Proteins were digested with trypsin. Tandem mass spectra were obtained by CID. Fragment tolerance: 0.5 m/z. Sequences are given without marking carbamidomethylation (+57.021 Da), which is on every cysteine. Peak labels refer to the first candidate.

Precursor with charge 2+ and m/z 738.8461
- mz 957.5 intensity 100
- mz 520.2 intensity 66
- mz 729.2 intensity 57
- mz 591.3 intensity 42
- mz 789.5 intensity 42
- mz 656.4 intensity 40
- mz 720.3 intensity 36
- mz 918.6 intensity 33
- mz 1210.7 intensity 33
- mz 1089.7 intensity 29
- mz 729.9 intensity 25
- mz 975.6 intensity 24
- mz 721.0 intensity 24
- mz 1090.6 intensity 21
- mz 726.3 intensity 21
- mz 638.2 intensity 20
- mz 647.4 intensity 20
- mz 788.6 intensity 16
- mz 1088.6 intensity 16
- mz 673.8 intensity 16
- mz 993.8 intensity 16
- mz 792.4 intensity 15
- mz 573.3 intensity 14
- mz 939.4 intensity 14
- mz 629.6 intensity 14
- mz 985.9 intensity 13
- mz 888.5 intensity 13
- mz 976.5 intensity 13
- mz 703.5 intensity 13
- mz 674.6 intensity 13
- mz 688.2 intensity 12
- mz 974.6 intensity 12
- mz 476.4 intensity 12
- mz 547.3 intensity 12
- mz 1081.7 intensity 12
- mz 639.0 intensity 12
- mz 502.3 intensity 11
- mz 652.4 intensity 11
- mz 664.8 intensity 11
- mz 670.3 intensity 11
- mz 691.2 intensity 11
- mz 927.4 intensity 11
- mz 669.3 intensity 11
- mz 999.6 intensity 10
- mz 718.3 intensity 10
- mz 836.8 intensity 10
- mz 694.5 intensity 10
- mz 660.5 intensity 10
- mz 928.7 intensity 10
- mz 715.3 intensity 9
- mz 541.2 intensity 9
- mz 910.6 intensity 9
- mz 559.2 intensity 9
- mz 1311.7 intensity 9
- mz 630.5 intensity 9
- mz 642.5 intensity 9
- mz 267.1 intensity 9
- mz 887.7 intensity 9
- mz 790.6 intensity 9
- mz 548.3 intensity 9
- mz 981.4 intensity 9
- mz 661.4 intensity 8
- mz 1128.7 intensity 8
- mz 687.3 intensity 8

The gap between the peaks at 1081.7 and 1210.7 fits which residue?
The match is glutamate (E): gap 129.0, residue mass 129.0.

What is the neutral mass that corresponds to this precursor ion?
The neutral mass is 1475.678 Da, from (m/z − 1.00728) × 2.

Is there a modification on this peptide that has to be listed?
No modifications to list.

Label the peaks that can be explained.
267.1 y2+ +TF
559.2 y4+ +YE
688.2 y5+ +E
957.5 y8+ +PTA
520.2 b4+
718.3 b6+ +PT
789.5 b7+ +A
918.6 b8+ +E
1081.7 b9+ +Y
1210.7 b10+ +E
1311.7 b11+ +T
656.4 b11++
502.3 b4-H2O+
790.6 b7+ iso1

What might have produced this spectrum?
  KYDIPTAEYETF (99%)

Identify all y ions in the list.
y2, y4, y5 and y8.